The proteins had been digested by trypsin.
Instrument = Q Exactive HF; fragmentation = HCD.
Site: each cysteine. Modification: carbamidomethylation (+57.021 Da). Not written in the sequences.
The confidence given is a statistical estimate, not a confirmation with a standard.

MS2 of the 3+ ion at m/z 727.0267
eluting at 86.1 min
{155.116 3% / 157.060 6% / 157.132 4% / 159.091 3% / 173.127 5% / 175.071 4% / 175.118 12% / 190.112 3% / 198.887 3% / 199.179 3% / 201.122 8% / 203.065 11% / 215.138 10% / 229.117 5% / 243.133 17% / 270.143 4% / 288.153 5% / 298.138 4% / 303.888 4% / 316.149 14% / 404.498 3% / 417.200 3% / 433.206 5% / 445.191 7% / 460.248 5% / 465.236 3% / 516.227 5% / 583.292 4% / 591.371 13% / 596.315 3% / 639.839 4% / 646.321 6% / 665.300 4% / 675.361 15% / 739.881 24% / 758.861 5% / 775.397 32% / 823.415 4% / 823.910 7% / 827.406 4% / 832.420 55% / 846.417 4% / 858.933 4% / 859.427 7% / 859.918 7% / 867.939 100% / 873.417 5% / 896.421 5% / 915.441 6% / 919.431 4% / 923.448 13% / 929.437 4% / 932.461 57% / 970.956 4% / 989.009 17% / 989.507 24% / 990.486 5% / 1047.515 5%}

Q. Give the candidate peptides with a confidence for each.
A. SDLEANAEALTQETDFLRR
Estimated probability: 99%
Also possible: none

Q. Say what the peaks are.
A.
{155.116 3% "unassigned" / 157.060 6% "unassigned" / 157.132 4% "unassigned" / 159.091 3% "unassigned" / 173.127 5% "unassigned" / 175.071 4% "a2" / 175.118 12% "y1" / 190.112 3% "unassigned" / 198.887 3% "unassigned" / 199.179 3% "unassigned" / 201.122 8% "int. DL-CO" / 203.065 11% "b2" / 215.138 10% "int. LT" / 229.117 5% "int. DL" / 243.133 17% "int. LE" / 270.143 4% "unassigned" / 288.153 5% "a3" / 298.138 4% "b3-H2O" / 303.888 4% "unassigned" / 316.149 14% "b3" / 404.498 3% "unassigned" / 417.200 3% "unassigned" / 433.206 5% "unassigned" / 445.191 7% "b4" / 460.248 5% "unassigned" / 465.236 3% "unassigned" / 516.227 5% "b5" / 583.292 4% "unassigned" / 591.371 13% "y4" / 596.315 3% "unassigned" / 639.839 4% "y10²⁺" / 646.321 6% "unassigned" / 665.300 4% "unassigned" / 675.361 15% "y11²⁺" / 739.881 24% "y12²⁺" / 758.861 5% "unassigned" / 775.397 32% "y13²⁺" / 823.415 4% "y14-H2O²⁺" / 823.910 7% "y14-NH3²⁺" / 827.406 4% "unassigned" / 832.420 55% "y14²⁺" / 846.417 4% "unassigned" / 858.933 4% "y15-H2O²⁺" / 859.427 7% "y15-NH3²⁺" / 859.918 7% "unassigned" / 867.939 100% "y15²⁺" / 873.417 5% "unassigned" / 896.421 5% "unassigned" / 915.441 6% "unassigned" / 919.431 4% "unassigned" / 923.448 13% "y16-H2O²⁺" / 929.437 4% "unassigned" / 932.461 57% "y16²⁺" / 970.956 4% "unassigned" / 989.009 17% "y17²⁺" / 989.507 24% "y17²⁺ 13C" / 990.486 5% "unassigned" / 1047.515 5% "y8-NH3"}

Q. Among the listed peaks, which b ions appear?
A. b2, b3, b4 and b5.